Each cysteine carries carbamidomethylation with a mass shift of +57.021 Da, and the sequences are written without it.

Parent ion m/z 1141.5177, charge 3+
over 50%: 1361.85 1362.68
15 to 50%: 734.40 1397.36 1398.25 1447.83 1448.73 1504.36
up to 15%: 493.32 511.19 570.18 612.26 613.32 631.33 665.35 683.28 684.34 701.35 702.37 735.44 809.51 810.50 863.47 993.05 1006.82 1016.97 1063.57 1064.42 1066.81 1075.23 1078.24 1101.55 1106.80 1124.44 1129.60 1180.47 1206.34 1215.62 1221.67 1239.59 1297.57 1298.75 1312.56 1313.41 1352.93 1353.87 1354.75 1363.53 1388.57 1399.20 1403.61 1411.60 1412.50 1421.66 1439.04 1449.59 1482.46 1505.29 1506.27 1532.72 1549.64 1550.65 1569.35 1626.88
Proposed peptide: ATGGELTAPPVVETSKNEDDDWGEDFSEEAVK (good)
Mods: none | Chemical formula: C146H220N36O59 | Intensity explained: 47% | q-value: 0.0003 | Neutral mass: 3421.531 Da | Order not fixed by the main ion series: A1-E5, P9-E13, T14-D20, D21-D25, F26-K32
Matched peaks: 809.51 y7 | 1411.60 y12 | 734.40 y19³⁺ | 1361.85 y24²⁺ | 1397.36 y25²⁺ +A | 1447.83 y26²⁺ +T | 1504.36 y27²⁺ +L | 701.35 b8 | 612.26 b7-H2O | 683.28 b8-H2O | 702.37 b8 M+1 | 810.50 y7 M+1 | 1412.50 y12 M+1

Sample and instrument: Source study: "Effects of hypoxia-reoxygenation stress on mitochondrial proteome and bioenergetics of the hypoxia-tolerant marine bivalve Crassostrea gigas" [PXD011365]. Organism: Magallana gigas. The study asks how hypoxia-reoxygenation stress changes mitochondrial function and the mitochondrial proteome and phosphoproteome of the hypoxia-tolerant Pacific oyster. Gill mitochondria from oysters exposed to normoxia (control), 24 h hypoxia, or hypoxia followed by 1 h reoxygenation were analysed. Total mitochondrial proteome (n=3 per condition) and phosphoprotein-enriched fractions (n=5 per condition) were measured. Sample conditions: material: gill mitochondria; extract: phosphoprotein-enriched mitochondrial proteins. Proteins were subjected to digestion with trypsin. MS2 resolution: low (0.5 m/z tolerance).